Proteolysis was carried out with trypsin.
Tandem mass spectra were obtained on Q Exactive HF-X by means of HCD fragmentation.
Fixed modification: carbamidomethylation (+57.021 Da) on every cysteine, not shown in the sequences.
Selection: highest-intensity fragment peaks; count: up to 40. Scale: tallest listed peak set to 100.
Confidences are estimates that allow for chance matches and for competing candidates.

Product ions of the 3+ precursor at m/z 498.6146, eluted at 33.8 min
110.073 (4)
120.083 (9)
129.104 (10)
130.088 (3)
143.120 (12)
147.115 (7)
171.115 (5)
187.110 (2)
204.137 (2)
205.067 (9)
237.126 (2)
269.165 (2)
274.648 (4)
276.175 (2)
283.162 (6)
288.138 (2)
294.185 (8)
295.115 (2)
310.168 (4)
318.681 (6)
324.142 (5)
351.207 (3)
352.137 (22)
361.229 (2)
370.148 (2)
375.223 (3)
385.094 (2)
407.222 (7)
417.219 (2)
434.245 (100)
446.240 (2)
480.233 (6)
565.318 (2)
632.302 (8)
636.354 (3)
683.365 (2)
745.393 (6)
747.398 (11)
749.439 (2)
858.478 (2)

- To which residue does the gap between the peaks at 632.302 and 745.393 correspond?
  The spacing of 113.091 matches leucine or isoleucine (L/I), whose residue mass is 113.084.

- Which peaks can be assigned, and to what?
  129.104	y1-H2O
632.302	y7
147.115	y1
745.393	y8
283.162	b5 2+
318.681	b6 2+
110.073	H immonium
274.648	b5-NH3 2+
310.168	b6-NH3 2+
130.088	y1-NH3
375.223	b7 2+
636.354	b6
858.478	y9
187.110	y2-NH3
204.137	y2
565.318	b5
446.240	y5
683.365	y14 2+
749.439	b7

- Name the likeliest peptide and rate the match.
  - KGEIHALLGENGAGK: 0.99

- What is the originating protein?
  Heme ABC transporter ATP-binding protein (CKN69_12510, A0A2R8A253, Carnobacterium divergens), residues 32 to 46; number of other genes with the same peptide: 3.

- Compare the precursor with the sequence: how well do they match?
  The calculated m/z comes out at 498.6072, for an error of +14.8 ppm.

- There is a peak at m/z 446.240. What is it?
  The annotation at m/z 446.240 is y5, which stands for the last 5 residues (NGAGK), charge 1+.